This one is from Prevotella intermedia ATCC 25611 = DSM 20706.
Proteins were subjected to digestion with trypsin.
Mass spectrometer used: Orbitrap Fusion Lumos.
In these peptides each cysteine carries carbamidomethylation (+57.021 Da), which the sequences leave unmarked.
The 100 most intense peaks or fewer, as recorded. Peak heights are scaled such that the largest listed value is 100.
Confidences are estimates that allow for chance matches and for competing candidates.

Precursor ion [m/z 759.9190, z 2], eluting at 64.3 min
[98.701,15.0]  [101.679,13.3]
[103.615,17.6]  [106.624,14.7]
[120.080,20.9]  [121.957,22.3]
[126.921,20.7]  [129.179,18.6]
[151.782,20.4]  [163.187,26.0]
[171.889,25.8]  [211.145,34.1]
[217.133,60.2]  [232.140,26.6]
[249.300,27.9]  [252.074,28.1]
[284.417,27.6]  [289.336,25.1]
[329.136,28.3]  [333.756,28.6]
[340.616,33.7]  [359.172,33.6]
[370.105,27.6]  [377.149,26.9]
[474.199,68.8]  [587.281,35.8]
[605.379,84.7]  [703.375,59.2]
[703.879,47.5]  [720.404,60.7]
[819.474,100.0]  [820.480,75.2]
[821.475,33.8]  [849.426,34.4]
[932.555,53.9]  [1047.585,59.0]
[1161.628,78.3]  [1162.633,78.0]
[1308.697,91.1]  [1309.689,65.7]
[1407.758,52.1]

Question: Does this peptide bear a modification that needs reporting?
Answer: No modification to report.

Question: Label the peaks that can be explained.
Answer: y2 +GR at 232.14 | y5 +IFL at 605.38 | y6 +D at 720.40 | y7 +V at 819.47 | y8 +I at 932.56 | y9 +D at 1047.59 | y10 +N at 1161.63 | y11 +F at 1308.70 | y12^2+ +P at 703.38 | b2 +IP at 211.15 | b5 +FND at 587.28 | internal PFN at 359.17 | internal FND at 377.15 | internal PFND at 474.20 | imm. F at 120.08 | y12^2+ iso1 at 703.88 | y7 iso1 at 820.48 | y10 iso1 at 1162.63

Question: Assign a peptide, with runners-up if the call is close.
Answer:
  IPFNDIVDIFLGR	99%

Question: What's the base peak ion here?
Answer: The peak at m/z 819.474 belongs to y7, i.e. the last 7 residues (VDIFLGR), charge 1+.

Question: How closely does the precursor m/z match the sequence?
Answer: That is an error of -0.5 ppm, since the calculated m/z is 759.9194.

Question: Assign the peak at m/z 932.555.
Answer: Peak m/z 932.555 -> y8: the last 8 residues (IVDIFLGR), charge 1+.

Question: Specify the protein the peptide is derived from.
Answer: Iron ABC transporter (CTM62_03130, A0A2D3L5F3), residues 30 to 42 (shared; other genes: 12).